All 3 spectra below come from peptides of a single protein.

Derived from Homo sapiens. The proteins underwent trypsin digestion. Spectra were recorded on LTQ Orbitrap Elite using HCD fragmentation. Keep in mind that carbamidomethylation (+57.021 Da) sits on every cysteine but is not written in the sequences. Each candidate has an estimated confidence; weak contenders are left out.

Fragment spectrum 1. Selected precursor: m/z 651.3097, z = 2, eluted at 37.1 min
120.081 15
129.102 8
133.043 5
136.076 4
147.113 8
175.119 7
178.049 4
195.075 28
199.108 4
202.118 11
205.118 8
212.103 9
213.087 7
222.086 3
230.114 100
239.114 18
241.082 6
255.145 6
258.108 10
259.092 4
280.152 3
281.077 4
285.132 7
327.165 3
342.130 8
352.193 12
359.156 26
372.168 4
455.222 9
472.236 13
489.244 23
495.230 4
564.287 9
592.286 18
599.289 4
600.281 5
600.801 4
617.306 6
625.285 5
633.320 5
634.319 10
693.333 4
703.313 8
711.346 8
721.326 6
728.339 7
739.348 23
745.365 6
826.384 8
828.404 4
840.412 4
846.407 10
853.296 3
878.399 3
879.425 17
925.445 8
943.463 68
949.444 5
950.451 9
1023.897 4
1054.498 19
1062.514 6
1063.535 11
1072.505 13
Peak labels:
mz,ion
205.118,y_2 +SV
352.193,y_3 +F
489.244,y_4 +H
617.306,y_5 +Q
745.365,y_6 +Q
846.407,y_7 +T
943.463,y_8 +P
472.236,y_8^2+
1072.505,y_9 +E
230.114,b_2 +TQ
359.156,b_3 +E
599.289,y_5-H2O
600.281,y_5-NH3
728.339,y_6-NH3
828.404,y_7-H2O
925.445,y_8-H2O
1054.498,y_9-H2O
212.103,b_2-H2O
213.087,b_2-NH3
342.130,b_3-NH3
202.118,a_2
199.108,int. PT
258.108,int. QE
285.132,int. HF
327.165,int. PTQ
372.168,int. HFS
455.222,int. PTQQ
495.230,int. TQQH
592.286,int. PTQQH
739.348,int. PTQQHF
120.081,imm. F
Suggested sequence: TQEPTQQHFSV 0.99

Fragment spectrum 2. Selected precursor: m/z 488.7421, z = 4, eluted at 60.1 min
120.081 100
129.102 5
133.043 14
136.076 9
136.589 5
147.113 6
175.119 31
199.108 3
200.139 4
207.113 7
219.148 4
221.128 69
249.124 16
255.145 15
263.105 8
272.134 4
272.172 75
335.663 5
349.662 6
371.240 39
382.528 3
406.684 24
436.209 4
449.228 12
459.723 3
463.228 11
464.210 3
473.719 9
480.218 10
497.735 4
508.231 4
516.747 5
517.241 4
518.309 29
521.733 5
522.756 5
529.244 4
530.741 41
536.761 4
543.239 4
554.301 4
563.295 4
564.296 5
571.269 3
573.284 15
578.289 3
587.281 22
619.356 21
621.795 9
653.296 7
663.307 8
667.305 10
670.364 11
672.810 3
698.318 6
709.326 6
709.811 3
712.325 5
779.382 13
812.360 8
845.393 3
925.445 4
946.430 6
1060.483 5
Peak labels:
mz,ion
175.119,y_1 +R
272.172,y_2 +P
136.589,y_2^2+
371.240,y_3 +V
518.309,y_4 +F
619.356,y_5 +T
779.382,y_6 +C
249.124,b_2 +TF
712.325,b_5 +FCR
946.430,b_7 +PH
473.719,b_7^2+
1060.483,b_8 +N
530.741,b_8^2+
587.281,b_9^2+ +I
667.305,b_10^2+ +C
255.145,y_2-NH3
521.733,b_8-H2O^2+
221.128,a_2
464.210,int. FCR
120.081,imm. F
133.043,imm. C(cam)
Suggested sequence: TFFCRPHNICTFVPR 0.99

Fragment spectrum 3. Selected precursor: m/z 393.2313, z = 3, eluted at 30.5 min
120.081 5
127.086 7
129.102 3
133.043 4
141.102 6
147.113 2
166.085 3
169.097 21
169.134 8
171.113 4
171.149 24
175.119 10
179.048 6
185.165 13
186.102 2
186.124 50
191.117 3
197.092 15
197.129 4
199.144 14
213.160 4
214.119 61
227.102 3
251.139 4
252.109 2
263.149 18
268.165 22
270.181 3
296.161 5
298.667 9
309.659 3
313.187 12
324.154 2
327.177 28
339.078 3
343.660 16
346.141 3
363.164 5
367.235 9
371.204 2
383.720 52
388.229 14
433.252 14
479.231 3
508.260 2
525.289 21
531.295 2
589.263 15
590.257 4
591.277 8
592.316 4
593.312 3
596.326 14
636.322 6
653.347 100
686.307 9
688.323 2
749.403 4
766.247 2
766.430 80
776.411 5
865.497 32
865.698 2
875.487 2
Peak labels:
mz,ion
175.119,y_1 +R
388.229,y_3 +NV
525.289,y_4 +H
263.149,y_4^2+
596.326,y_5 +A
298.667,y_5^2+
653.347,y_6 +G
327.177,y_6^2+
766.430,y_7 +L
383.720,y_7^2+
865.497,y_8 +V
433.252,y_8^2+
214.119,b_2 +VN
313.187,b_3 +V
371.204,y_3-NH3
508.260,y_4-NH3
636.322,y_6-NH3
749.403,y_7-NH3
531.295,y_10-NH3^2+
197.092,b_2-NH3
296.161,b_3-NH3
186.124,a_2
171.113,int. LG
171.149,int. VV-CO
185.165,int. VL-CO
199.144,int. VV
213.160,int. VL
252.109,int. HN
270.181,int. VLG
Suggested sequence: VNVVLGAHNVR 0.99

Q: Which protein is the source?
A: Myeloblastin (PRTN3, P24158).

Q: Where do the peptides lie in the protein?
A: VNVVLGAHNVR (81-91), TQEPTQQHFSV (92-102), TFFCRPHNICTFVPR (179-193).

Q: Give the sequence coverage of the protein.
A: Covered: 37 of 256 residues = 14%.